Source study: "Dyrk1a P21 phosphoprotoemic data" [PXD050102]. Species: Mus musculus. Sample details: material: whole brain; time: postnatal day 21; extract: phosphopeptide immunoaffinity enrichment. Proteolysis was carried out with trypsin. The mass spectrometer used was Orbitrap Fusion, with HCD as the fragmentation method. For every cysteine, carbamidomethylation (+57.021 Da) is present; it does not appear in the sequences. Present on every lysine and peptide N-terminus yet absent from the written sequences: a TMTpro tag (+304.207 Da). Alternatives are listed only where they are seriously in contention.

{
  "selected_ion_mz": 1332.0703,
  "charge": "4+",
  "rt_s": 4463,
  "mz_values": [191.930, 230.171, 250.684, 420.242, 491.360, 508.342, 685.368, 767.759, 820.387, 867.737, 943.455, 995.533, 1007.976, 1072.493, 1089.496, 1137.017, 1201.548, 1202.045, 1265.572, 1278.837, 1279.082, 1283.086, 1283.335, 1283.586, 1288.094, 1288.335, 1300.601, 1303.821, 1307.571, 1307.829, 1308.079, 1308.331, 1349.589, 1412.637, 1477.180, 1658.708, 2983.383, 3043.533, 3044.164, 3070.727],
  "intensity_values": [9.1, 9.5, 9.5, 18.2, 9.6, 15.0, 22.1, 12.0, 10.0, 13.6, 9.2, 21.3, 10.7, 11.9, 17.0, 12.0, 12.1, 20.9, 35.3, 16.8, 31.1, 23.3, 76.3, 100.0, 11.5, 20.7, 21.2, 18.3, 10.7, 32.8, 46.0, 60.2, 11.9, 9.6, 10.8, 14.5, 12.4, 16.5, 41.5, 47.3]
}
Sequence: DLCEKDEEEEEEEEQPIT(+79.97)EPNS(+79.97)EEEREDDAQCQGK (prob. 90%)
Modifications: phosphorylation on T18 and phosphorylation on S22 | Precursor mass error: +0.1 ppm | Share of listed intensity explained: 41% | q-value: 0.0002
Peak labels:
420.242,b1
508.342,y2
685.368,b6²⁺
820.387,y11²⁺
943.455,b10²⁺
995.533,y6
1007.976,b11²⁺
1072.493,b12²⁺
1089.496,y16-H3PO4²⁺
1137.017,b13²⁺
1201.548,b14²⁺
1202.045,b14²⁺ 13C
1265.572,b15²⁺
1307.571,precursor-H3PO4⁴⁺
1307.829,precursor-H3PO4⁴⁺ 13C
1308.079,precursor-H3PO4⁴⁺ 13C2
1308.331,precursor-H3PO4⁴⁺ 13C3
1349.589,y20-H3PO4²⁺